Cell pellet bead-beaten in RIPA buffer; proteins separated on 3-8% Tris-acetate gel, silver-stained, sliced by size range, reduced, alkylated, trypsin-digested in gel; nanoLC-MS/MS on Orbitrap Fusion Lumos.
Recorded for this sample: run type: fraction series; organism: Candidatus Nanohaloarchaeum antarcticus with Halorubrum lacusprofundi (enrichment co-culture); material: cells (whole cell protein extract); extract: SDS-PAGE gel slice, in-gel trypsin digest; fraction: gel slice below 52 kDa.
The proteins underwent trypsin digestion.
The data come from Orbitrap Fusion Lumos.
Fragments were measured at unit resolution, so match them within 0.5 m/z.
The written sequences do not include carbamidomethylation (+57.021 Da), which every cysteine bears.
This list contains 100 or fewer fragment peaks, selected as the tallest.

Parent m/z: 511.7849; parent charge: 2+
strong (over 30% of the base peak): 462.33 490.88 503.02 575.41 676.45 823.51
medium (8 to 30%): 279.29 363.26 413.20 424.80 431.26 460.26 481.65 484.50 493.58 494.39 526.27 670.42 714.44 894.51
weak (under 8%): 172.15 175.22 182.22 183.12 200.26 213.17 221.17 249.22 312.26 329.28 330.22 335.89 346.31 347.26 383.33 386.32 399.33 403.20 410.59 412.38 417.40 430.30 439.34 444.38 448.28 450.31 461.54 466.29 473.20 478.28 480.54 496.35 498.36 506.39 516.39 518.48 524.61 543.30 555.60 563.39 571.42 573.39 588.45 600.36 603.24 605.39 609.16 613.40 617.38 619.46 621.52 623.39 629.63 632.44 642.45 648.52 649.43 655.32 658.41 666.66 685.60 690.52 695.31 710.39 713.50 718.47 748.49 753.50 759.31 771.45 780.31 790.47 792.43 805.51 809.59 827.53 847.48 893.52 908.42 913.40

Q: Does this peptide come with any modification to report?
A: Negative.

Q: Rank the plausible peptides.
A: QAFTIVTSR (almost certain, 99%)

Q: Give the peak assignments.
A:
172.15 → a2
175.22 → y1
182.22 → b2-H2O
279.29 → y5-H2O^2
329.28 → b3-H2O
347.26 → b3
363.26 → y3
430.30 → b4-H2O
431.26 → b4-NH3
448.28 → b4
462.33 → y4
503.02 → precursor-H2O^2
543.30 → b5-H2O
575.41 → y5
642.45 → b6-H2O
658.41 → y6-H2O
676.45 → y6
805.51 → y7-H2O
823.51 → y7
894.51 → y8